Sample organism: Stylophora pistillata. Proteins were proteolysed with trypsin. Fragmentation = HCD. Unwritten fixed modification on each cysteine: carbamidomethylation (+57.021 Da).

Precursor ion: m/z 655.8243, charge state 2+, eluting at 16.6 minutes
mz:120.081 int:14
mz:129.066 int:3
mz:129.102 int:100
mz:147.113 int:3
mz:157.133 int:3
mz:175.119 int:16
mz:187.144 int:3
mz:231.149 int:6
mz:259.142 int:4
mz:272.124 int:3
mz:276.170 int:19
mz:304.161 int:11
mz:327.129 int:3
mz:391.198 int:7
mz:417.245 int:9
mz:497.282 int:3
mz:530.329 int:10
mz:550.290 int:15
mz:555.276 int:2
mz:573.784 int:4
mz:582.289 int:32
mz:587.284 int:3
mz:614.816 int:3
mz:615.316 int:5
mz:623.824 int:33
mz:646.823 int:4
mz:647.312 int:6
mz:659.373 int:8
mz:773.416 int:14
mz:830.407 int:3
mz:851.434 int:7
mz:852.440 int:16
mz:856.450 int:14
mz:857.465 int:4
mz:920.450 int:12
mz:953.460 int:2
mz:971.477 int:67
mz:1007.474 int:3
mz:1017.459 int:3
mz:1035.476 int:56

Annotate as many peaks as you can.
{"y1 +R": 175.119, "y2 +E": 304.161, "y3 +I": 417.245, "y4 +L": 530.329, "y5 +E": 659.373, "y6 +N": 773.416, "y7 +M(+15.99)": 920.450, "y8 +D": 1035.476, "y9^2+ +K": 582.289, "b2 +FK": 276.170, "b3 +D": 391.198, "y7-CH4SO": 856.450, "y8-CH4SO": 971.477, "y8-H2O": 1017.459, "y9-CH4SO^2+": 550.290, "b2-NH3": 259.142, "b7-CH4SO": 830.407, "p-CH4SO^2+": 623.824, "p-H2O^2+": 646.823, "p-NH3^2+": 647.312, "imm. F": 120.081}

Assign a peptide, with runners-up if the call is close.
FKDM(+15.99)NELIER 99%

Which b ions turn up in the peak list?
b2 and b3.

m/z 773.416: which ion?
m/z 773.416 is identified as y6, representing the last 6 residues (NELIER), charge 1+.